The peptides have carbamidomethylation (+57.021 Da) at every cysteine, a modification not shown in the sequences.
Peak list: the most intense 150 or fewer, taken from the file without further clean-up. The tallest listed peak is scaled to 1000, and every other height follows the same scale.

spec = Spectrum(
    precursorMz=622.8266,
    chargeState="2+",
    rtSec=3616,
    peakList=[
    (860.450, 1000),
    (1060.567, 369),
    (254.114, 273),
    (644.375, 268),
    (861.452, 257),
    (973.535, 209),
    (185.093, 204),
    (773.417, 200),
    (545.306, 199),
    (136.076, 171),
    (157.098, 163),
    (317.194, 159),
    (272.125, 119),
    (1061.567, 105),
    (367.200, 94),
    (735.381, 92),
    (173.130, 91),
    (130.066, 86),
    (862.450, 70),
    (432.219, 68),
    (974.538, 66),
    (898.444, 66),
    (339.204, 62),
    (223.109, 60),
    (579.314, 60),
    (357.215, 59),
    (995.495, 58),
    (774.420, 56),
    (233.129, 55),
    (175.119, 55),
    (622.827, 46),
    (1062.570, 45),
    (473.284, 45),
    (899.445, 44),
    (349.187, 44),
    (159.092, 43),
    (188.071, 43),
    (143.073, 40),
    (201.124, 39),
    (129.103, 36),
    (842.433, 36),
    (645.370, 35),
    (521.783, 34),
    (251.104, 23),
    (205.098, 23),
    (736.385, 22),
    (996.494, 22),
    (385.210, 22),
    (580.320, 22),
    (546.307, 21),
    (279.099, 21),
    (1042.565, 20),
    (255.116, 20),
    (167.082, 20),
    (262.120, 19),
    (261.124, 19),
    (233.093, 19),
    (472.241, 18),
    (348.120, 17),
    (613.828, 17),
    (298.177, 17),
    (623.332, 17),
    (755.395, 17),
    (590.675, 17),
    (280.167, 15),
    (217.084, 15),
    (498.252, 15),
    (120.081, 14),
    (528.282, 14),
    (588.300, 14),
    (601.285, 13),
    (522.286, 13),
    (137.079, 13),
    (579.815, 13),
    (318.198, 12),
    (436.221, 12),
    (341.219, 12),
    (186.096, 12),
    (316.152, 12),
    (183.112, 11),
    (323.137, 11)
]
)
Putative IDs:
* SPSISEVIDAAR (confidence 99%)
Mods: none
Formula: C52H89N15O20
Calculated monoisotopic mass: 1243.6408 Da
Error: -1.8 ppm
Matched intensity: 78%
Backbone bonds with an ion: 10 of 11
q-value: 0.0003
Residues whose order the peaks leave open: none
Peak annotations:
mz,ion
157.098,a2
167.082,b2-H2O
173.130,int. SI-CO
175.119,y1
183.112,int. SI-H2O
185.093,b2
186.096,b2 13C
201.124,int. SI
217.084,int. SE
254.114,b3-H2O
255.116,b3-H2O 13C
272.125,b3
280.167,int. PSI-H2O
298.177,int. PSI
316.152,int. SEV
317.194,y3
318.198,y3 13C
357.215,a4
367.200,b4-H2O
385.210,b4
432.219,y4
472.241,b5
521.783,y10-H2O++
522.286,y10-H2O++ 13C
528.282,y5-NH3
545.306,y5
546.307,y5 13C
579.314,y11++
579.815,y11++ 13C
601.285,b6
613.828,prec-H2O++
622.827,prec++
623.332,prec++ 13C
644.375,y6
773.417,y7
774.420,y7 13C
842.433,y8-H2O
860.450,y8
861.452,y8 13C
862.450,y8 13C2
973.535,y9
974.538,y9 13C
1042.565,y10-H2O
1060.567,y10
1061.567,y10 13C
1062.570,y10 13C2

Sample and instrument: Digest: trypsin. Instrument and fragmentation method: Q Exactive, HCD.